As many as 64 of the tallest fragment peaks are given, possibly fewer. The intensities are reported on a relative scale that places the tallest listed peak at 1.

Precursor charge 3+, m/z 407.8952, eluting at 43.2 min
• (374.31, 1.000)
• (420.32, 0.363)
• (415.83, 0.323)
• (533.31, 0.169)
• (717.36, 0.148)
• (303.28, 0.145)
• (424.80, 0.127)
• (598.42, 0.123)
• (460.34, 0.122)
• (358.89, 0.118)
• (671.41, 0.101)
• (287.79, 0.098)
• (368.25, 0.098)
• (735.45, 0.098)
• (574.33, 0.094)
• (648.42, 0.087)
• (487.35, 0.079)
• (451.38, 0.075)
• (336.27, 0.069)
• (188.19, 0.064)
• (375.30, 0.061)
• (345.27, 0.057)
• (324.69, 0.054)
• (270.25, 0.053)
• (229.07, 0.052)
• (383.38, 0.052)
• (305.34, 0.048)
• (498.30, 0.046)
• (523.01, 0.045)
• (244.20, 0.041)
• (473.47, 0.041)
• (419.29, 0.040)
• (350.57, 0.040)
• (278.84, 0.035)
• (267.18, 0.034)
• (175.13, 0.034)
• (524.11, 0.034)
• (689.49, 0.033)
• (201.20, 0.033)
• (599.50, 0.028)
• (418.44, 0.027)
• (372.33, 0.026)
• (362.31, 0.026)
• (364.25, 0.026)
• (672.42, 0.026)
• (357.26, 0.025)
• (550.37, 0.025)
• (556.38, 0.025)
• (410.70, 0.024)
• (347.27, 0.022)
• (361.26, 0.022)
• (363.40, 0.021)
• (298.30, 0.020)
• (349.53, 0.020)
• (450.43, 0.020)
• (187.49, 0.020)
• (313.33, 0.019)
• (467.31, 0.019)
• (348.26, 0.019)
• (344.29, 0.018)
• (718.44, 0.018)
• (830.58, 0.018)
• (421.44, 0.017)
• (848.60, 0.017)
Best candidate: (+304.21)-DIDSLAQR
Conf.: 99%
Calculated mass: 1220.6668 Da; Mass error: -2.5 ppm; Measured neutral mass: 1220.664 Da; Stretches of unproven order: none
Peak assignments: 175.13 is y1 | 244.20 is y4++ | 287.79 is y5++ | 303.28 is y2 | 345.27 is y6++ | 357.26 is y3-NH3 | 368.25 is b4++ | 374.31 is y3 | 375.30 is y3 M+1 | 415.83 is b5-H2O++ | 420.32 is b1 | 421.44 is b1 M+1 | 424.80 is b5++ | 460.34 is b6++ | 487.35 is y4 | 533.31 is b2 | 556.38 is y5-H2O | 574.33 is y5 | 648.42 is b3 | 671.41 is y6-H2O | 689.49 is y6 | 717.36 is b4-H2O | 718.44 is b4-H2O M+1 | 735.45 is b4 | 848.60 is b5

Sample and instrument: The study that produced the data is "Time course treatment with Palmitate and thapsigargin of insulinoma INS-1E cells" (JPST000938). Source species: Rattus rattus. enzyme=trypsin. Spectra were acquired by CID fragmentation; the instrument was LTQ Orbitrap Velos. The fragment scans are low resolution (about ±0.5 m/z).